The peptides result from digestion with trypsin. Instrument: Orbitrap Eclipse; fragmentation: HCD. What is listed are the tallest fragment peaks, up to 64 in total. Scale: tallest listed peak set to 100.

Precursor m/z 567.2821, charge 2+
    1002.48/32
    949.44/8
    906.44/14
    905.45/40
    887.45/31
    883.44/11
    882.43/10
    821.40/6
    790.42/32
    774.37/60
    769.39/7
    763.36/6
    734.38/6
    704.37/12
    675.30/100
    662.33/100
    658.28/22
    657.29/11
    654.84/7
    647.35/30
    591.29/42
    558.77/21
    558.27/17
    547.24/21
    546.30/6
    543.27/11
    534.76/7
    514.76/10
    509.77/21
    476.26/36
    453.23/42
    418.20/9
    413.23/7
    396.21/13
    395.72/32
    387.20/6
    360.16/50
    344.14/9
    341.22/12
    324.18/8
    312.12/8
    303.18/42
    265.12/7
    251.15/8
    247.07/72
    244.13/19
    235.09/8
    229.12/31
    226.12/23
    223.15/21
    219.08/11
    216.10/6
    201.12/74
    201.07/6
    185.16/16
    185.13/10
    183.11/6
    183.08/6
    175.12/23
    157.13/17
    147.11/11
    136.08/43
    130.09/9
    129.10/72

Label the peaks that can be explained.
662.33 y6, 201.12 a2, 453.23 y8(2+), 591.29 y5, 905.45 y8, 476.26 y4, 790.42 y7, 395.72 y7(2+), 229.12 b2, 175.12 y1, 558.77 prec-17(2+), 509.77 y9(2+), 558.27 prec-18(2+), 543.27 b5, 344.14 b3, 387.20 y7-17(2+)

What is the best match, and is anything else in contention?
DLDKADGMIR, 99%

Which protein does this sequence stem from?
Plectin (PLEC, Q9JI55), residues 370 to 379; the same sequence is also encoded elsewhere (other genes: 2).

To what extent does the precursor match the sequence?
Theoretical m/z = 567.2846, thus error = -4.4 ppm.

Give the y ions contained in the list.
y1, y4, y5, y6, y7, y8 and y9.